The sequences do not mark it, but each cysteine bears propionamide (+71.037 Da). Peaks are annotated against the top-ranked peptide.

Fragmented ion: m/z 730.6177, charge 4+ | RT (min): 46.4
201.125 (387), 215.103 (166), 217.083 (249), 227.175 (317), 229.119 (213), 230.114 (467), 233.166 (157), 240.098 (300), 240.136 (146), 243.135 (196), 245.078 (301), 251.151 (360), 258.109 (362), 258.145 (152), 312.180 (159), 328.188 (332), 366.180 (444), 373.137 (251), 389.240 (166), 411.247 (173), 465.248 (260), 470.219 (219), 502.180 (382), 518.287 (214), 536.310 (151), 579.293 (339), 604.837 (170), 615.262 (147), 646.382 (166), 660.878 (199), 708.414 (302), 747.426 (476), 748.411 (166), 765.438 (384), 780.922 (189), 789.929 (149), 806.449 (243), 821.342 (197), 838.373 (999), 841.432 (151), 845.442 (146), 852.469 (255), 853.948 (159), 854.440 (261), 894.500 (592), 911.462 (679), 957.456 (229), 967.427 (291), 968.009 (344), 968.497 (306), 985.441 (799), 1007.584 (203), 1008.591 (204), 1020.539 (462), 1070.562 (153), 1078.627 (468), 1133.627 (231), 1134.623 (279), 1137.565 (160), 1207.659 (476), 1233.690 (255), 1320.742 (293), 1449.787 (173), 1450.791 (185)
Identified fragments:
y3 +LEK: 389.240
y4 +E: 518.287
y5 +K: 646.382
y6 +T: 747.426
y7 +F: 894.500
y8 +L: 1007.584
y9 +A: 1078.627
y10 +E: 1207.659
y11 +L: 1320.742
y11++: 660.878
y12 +E: 1449.787
y14++ +EQ: 853.948
y15++ +D: 911.462
y16++ +L: 968.009
b2 +LH: 251.151
b3 +D: 366.180
b4 +V: 465.248
b5 +N: 579.293
b8 +SDG: 838.373
b9 +F: 985.441
y2-H2O: 258.145
y13-NH3++: 780.922
y14-NH3++: 845.442
b8-NH3: 821.342
b9-H2O: 967.427
int(LD-CO): 201.125
int(DV): 215.103
int(DE-CO): 217.083
int(LD): 229.119
int(EQ-CO): 230.114
int(EQ-H2O): 240.098
int(EL): 243.135
int(DE): 245.078
int(EQ): 258.109
int(DEQ): 373.137
int(DEQE): 502.180
y8 isotope: 1008.591
y12 isotope: 1450.791
Candidate: LHDVNSDGFLDEQELEALFTKELEK
Estimated probability: 99%
Competing matches: n/a
Mass error: +7.9 ppm; Order not shown by the fragments: L1-H2, S6-G8, E12-Q13, L23-K25

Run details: This one is from Homo sapiens. Conditions of this sample: material: primary hepatic stellate cells; treatment: vehicle (PBS); time: 1 h; extract: anti-His tag co-immunoprecipitation. Digestion enzyme: trypsin. MS2 spectra: HCD, acquired on Orbitrap Fusion.